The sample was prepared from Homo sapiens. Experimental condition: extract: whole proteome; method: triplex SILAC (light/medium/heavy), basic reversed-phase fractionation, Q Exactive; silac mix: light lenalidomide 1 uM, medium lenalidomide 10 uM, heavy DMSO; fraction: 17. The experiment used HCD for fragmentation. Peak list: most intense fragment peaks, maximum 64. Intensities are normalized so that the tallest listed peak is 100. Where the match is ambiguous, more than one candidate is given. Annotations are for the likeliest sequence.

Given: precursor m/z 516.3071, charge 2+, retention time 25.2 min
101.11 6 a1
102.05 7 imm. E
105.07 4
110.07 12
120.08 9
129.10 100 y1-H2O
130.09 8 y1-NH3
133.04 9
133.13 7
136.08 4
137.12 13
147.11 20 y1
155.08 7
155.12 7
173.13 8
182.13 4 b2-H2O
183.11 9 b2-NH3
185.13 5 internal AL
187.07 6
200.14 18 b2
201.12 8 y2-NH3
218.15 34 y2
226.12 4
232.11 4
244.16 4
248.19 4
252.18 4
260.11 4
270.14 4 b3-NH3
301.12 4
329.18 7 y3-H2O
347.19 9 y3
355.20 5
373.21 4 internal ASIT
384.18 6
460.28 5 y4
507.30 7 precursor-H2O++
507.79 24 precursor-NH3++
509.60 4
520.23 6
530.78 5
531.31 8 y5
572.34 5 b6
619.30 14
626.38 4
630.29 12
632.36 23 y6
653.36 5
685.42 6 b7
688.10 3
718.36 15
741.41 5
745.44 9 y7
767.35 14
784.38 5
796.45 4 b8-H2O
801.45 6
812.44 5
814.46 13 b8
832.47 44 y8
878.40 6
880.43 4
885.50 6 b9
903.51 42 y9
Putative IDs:
- KASITALEAK - high, 99%
Chemical formula: C45H82N12O15 | Monoisotopic mass: 1030.6023 Da | Precursor mass error: -2.5 ppm | Share of listed intensity explained: 65% | Bond coverage: 9 of 9 | Taxon: Homo sapiens | Neutral mass: 1030.600 Da